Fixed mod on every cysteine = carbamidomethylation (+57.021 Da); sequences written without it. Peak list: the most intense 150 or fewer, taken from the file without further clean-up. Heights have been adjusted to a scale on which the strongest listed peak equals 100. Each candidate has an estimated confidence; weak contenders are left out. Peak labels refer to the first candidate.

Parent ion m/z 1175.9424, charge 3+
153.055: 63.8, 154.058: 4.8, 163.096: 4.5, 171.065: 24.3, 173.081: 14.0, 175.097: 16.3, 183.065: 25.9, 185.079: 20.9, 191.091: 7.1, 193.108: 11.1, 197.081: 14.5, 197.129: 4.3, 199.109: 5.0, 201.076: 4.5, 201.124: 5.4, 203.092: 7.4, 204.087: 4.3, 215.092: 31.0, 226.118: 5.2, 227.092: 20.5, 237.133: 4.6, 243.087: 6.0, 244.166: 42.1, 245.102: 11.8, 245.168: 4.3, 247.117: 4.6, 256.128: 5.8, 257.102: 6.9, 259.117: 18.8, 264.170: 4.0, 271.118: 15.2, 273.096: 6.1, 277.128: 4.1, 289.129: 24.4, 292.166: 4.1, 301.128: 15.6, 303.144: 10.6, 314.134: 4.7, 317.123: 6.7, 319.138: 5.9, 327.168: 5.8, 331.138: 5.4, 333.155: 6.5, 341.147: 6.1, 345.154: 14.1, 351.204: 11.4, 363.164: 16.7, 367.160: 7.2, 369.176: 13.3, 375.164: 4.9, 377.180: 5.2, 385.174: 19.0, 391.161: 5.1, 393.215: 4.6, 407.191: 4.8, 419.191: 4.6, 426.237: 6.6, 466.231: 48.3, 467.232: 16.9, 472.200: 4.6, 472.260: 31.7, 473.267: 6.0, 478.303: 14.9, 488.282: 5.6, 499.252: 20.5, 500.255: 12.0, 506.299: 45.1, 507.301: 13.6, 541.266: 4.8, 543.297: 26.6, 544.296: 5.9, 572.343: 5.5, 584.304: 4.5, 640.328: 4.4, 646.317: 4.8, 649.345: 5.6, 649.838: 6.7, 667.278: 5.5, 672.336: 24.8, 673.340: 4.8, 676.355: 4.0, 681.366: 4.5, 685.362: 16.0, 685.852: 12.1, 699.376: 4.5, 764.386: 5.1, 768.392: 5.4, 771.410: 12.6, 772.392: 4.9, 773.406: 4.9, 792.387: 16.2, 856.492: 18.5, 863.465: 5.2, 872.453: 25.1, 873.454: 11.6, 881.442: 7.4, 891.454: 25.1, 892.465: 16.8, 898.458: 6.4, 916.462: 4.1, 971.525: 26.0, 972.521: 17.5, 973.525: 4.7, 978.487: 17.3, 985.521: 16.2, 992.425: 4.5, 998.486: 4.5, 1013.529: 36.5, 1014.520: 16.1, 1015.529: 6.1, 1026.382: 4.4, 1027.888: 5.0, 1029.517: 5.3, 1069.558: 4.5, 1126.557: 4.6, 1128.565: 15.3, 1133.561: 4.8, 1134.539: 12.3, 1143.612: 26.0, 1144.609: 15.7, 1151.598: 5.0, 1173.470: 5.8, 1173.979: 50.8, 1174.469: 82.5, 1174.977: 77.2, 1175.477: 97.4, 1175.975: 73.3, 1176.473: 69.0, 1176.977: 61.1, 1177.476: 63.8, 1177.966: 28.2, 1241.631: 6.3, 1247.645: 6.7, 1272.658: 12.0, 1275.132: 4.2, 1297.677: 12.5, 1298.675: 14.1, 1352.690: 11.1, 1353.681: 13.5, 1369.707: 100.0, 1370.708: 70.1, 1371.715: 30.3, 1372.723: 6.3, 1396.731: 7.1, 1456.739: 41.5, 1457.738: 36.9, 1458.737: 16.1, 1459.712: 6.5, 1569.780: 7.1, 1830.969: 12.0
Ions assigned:
244.166	y2 +PK
472.260	y4 +PM
543.297	y5 +A
672.336	y6 +E
771.410	y7 +V
872.453	y8 +T
1143.612	y11 +GTL
1272.658	y12 +E
1369.707	y13 +P
685.362	y13++
1456.739	y14 +S
1029.517	y20++
1128.565	y22++ +PT
1069.558	y10-NH3
1352.690	y13-NH3
676.355	y13-H2O++
314.134	internal DPT
327.168	internal PTQ
351.204	internal PPGV
369.176	internal PGVD
385.174	internal PEGT
426.237	internal PTQV
466.231	internal PPGVD
245.168	y2 isotope
467.232	internal PPGVD isotope
473.267	y4 isotope
544.296	y5 isotope
673.340	y6 isotope
873.454	y8 isotope
1144.609	y11 isotope
1370.708	y13 isotope
1371.715	y13 2nd isotope
1372.723	y13 3rd isotope
1457.738	y14 isotope
1458.737	y14 2nd isotope
Peptide: TRK[Acetyl]YTLPPGVDPTQVSSSLSPEGTLTVEAPMPK [0.55] or [Acetyl]-TRKYTLPPGVDPTQVSSSLSPEGTLTVEAPMPK [0.35]
Organism: Homo sapiens

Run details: The biological source of the sample is Homo sapiens. Experimental condition: extract: multiplexed inhibitor bead enrichment, on-bead trypsin digestion; method: Q Exactive LC-MS/MS. Peptide fragmentation: HCD.